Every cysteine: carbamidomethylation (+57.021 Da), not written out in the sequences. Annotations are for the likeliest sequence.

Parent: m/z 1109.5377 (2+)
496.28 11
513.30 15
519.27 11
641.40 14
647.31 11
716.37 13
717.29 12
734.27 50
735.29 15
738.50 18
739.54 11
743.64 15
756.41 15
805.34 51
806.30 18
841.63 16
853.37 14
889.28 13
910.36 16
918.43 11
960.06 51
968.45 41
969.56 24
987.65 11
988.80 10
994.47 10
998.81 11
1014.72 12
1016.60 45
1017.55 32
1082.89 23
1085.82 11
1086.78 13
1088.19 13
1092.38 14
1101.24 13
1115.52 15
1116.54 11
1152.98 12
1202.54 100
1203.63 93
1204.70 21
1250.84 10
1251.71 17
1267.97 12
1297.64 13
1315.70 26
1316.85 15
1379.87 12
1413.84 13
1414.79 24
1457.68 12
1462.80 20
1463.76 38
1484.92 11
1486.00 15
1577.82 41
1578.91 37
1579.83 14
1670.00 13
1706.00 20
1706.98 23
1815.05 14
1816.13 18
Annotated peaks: 519.27 y4, 647.31 y5 +Q, 734.27 y6 +S, 805.34 y7 +A, 968.45 y8 +Y, 1115.52 y9 +F, 1202.54 y10 +S, 1315.70 y11 +L, 1462.80 y12 +F, 1577.82 y13 +D, 1706.00 y14 +K, 853.37 y14²⁺, 513.30 b5, 641.40 b6 +K, 756.41 b7 +D, 1016.60 b9 +FL, 1250.84 b11 +SF, 1413.84 b12 +Y, 1484.92 b13 +A, 1815.05 b16 +SQD, 716.37 y6-H2O, 1297.64 y11-H2O, 496.28 b5-NH3, 738.50 b7-H2O, 735.29 y6 iso1, 806.30 y7 iso1, 969.56 y8 iso1, 1017.55 b9 iso1, 1116.54 y9 iso1, 1203.63 y10 iso1, 1316.85 y11 iso1, 1578.91 y13 iso1, 1706.98 y14 iso1, 1816.13 b16 iso1
Leading candidate: NADVLKDFLSFYASQDEQK [99%]
Elemental formula: C99H148N24O34
Bond coverage: 12 of 18
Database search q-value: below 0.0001
Precursor neutral mass: 2217.061 Da

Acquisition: Source organism: Cutibacterium granulosum DSM 20700. Protease: trypsin. Acquired on Orbitrap Fusion Lumos with CID. The fragment scans are low resolution (about ±0.5 m/z).